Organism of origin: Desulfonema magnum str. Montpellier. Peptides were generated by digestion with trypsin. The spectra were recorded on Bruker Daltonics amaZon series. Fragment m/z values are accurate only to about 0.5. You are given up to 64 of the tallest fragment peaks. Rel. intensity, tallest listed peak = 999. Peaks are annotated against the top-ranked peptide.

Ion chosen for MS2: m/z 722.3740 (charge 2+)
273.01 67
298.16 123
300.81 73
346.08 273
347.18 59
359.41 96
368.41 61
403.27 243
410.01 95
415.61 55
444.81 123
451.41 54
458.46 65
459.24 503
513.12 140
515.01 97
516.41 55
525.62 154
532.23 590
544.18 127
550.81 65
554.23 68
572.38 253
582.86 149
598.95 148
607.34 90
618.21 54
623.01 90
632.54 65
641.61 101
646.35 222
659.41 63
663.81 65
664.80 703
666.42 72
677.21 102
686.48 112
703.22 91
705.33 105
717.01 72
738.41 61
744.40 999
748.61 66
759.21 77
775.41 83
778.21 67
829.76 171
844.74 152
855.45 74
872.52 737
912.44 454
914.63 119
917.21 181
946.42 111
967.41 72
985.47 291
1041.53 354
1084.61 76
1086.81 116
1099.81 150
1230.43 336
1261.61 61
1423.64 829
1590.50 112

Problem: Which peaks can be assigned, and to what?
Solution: y_3 403.27, y_4 532.23, y_6 744.40, y_7 872.52, y_8 985.47, y_11 2+ 664.80, b_3 346.08, b_4 459.24, b_5 572.38, b_8 912.44, b_9 1041.53, y_7-NH3 855.45, y_8-H2O 967.41, b_5-H2O 554.23

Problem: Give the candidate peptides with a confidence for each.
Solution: DVMLIKPDEMPR (prob. 0.99)

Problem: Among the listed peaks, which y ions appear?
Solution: y3, y4, y6, y7, y8 and y11.

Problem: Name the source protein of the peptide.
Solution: AMP-dependent synthetase/ligase (dnm_067740, A0A975BSC3), residues 489 to 500.